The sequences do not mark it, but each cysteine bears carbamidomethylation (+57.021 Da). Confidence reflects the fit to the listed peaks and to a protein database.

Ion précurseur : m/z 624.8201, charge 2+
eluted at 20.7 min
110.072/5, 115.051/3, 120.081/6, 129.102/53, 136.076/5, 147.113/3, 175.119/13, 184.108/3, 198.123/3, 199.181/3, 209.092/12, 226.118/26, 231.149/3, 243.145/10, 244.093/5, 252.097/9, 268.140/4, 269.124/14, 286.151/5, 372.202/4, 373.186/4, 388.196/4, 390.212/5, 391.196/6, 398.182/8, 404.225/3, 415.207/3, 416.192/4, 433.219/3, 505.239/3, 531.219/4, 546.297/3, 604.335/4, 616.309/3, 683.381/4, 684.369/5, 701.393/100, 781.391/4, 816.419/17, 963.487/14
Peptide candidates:
  (carb)-NKFDPSLTQR (confidence 99%)
Mods: carbamylation on the N-terminus
Calculated mass: 1247.6258 Da
Explained intensity: 55%
Protein match: Alpha-2-antiplasmin (SERPINF2, P08697)
Protein positions: 243-252
Order not fixed by the main ion series: S6-L7, T8-Q9
Interpreted peaks:
110.072/5 ?, 115.051/3 ?, 120.081/6 F immonium, 129.102/53 ?, 136.076/5 ?, 147.113/3 ?, 175.119/13 y1, 184.108/3 ?, 198.123/3 ?, 199.181/3 ?, 209.092/12 ?, 226.118/26 ?, 231.149/3 ?, 243.145/10 ?, 244.093/5 ?, 252.097/9 ?, 268.140/4 b2-H2O, 269.124/14 b2-NH3, 286.151/5 b2, 372.202/4 ?, 373.186/4 ?, 388.196/4 ?, 390.212/5 ?, 391.196/6 int(KFD), 398.182/8 ?, 404.225/3 y3, 415.207/3 b3-H2O, 416.192/4 b3-NH3, 433.219/3 b3, 505.239/3 ?, 531.219/4 b4-NH3, 546.297/3 y9^2, 604.335/4 y5, 616.309/3 prec-NH3^2, 683.381/4 y6-H2O, 684.369/5 y6-NH3, 701.393/100 y6, 781.391/4 ?, 816.419/17 y7, 963.487/14 y8

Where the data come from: This sample is of Homo sapiens origin. Sample conditions: material: lung tissue; clinical group: lung squamous cell carcinoma tumor; method: label-free LC-MS/MS, Q Exactive, basic reversed-phase fractionation; fraction: bRPLC fraction 07. The digest was prepared with trypsin. Spectra were acquired by HCD fragmentation.